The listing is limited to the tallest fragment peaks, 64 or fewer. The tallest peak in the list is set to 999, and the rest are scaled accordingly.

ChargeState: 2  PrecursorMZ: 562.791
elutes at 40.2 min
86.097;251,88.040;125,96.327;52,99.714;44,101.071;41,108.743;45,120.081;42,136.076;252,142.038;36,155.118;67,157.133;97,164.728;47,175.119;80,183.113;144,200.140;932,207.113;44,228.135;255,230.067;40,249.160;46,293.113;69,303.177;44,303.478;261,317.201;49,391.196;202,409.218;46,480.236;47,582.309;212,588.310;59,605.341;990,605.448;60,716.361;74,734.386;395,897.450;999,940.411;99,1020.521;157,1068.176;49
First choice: NLYEPVAYR (0.99)
Formula: C52H77N13O15
Intensity explained: 72%
Order taken from the database: N1-L2, P5-V6, A7-Y8
Interpreted peaks: 86.10 [L/I immonium], 136.08 [Y immonium], 175.12 [y1], 200.14 [a2], 228.14 [b2], 293.11 [internal YE], 303.18 [y5++], 391.20 [b3], 409.22 [y3], 588.31 [y5-NH3], 605.34 [y5], 716.36 [b6], 734.39 [y6], 897.45 [y7]

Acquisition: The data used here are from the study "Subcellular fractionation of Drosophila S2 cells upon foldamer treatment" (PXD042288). The sample was sourced from Drosophila melanogaster. The study examines how synthetic foldamers that mimic double-stranded DNA affect the chromatin-bound proteome, with a focus on interference with the origin recognition complex. Drosophila cells were grown with 10 µM foldamer or without foldamer for 48 h, then separated into subcellular fractions for proteomic comparison. Conditions of this sample: material: cultured cells; medium: Schneider's Drosophila medium; time: 48 h. Enzymatic digestion was performed using trypsin. Fragmentation by HCD; spectra measured on Q Exactive HF.